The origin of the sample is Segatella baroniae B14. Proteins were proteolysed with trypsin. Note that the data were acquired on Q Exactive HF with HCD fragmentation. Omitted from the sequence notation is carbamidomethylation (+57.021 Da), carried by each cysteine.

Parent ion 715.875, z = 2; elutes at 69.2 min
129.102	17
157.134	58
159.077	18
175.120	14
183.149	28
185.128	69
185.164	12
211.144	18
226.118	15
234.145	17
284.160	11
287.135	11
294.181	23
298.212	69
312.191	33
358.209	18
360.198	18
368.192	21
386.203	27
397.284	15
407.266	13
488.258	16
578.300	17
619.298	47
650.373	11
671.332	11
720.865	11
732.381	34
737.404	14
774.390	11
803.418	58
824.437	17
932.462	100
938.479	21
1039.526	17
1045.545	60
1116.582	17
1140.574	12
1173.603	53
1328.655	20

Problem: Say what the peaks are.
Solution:
175.120: y1
360.198: y3
488.258: y4
619.298: y5
732.381: y6
803.418: y7
932.462: y8
1045.545: y9
1116.582: y10
1173.603: y11
159.077: b2
386.203: b5
578.300: y11-H2O²⁺
368.192: b5-H2O
358.209: a5
157.134: AI-CO internal
185.128: AI internal

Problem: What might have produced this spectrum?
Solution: TGVGAIEAIMQGQR (0.99)